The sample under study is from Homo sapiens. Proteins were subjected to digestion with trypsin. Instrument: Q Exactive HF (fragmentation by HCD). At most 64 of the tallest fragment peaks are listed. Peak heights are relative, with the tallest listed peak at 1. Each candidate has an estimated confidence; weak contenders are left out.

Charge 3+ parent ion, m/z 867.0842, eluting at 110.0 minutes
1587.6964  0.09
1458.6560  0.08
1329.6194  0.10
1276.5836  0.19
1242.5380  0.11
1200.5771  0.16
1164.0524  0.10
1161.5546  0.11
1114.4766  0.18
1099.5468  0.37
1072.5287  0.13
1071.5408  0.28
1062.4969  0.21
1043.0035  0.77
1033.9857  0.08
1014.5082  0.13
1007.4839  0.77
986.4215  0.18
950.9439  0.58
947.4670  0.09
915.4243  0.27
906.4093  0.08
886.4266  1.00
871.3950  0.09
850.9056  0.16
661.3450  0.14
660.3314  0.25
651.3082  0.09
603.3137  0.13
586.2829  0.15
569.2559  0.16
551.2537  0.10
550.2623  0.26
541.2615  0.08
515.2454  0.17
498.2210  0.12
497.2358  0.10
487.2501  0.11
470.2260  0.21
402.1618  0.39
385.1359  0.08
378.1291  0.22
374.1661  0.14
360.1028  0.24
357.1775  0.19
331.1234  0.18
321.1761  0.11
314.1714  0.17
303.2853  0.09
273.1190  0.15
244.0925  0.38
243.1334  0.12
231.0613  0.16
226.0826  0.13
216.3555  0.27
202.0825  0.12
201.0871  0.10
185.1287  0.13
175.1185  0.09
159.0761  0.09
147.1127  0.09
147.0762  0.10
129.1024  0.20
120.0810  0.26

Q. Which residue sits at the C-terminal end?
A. K, lysine.

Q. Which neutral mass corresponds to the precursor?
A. The neutral mass is 2598.231 Da, from (m/z − 1.00728) × 3.

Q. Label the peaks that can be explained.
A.
147.1127: y1 +K
321.1761: y3 +SS
603.3137: y6 +PAN
660.3314: y7 +G
886.4266: y9 +PE
1071.5408: y11 +GK
1200.5771: y12 +E
1329.6194: y13 +E
1458.6560: y14 +E
1587.6964: y15 +E
850.9056: y16^2+ +L
915.4243: y17^2+ +E
950.9439: y18^2+ +A
1007.4839: y19^2+ +L
1043.0035: y20^2+ +A
1099.5468: y21^2+ +L
159.0761: b2 +AS
273.1190: b3 +N
402.1618: b4 +E
515.2454: b5 +L
586.2829: b6 +A
129.1024: y1-H2O
906.4093: y17-H2O^2+
1033.9857: y20-H2O^2+
385.1359: b4-NH3
497.2358: b5-H2O
498.2210: b5-NH3
569.2559: b6-NH3
374.1661: a4
487.2501: a5
185.1287: int(LA)
201.0871: int(AE)
202.0825: int(SN)
226.0826: int(NE-H2O)
243.1334: int(EL)
244.0925: int(NE)
314.1714: int(ELA)
331.1234: int(SNE)
357.1775: int(NEL)

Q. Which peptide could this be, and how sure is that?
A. ASNELALAELEEEEGKPEGPANSSK
Reliability: 0.99